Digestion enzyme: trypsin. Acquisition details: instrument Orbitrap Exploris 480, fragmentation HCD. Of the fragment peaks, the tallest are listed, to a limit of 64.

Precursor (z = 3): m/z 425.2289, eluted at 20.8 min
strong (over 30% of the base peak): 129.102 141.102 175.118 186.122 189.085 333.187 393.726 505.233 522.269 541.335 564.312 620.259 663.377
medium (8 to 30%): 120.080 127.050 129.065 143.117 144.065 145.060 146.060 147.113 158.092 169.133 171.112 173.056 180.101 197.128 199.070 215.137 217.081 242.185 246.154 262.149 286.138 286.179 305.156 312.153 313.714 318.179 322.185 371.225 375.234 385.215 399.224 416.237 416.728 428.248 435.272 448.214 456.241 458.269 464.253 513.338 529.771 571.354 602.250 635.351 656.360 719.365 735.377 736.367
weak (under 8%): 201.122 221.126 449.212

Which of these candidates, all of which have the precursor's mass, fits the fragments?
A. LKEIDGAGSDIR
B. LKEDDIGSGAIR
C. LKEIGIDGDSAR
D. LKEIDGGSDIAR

Choice C, LKEIGIDGDSAR.

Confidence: confident
Peak labels:
  620.26 y6
  505.23 y5
  333.19 y3
  175.12 y1
  541.34 b5
  602.25 y6-H2O
  448.21 y4
  428.25 internal-KEIG
  513.34 a5
  286.14 internal-GID
  371.23 b3
  242.19 b2
  158.09 y1-NH3
  246.15 y2
  399.22 internal-IGID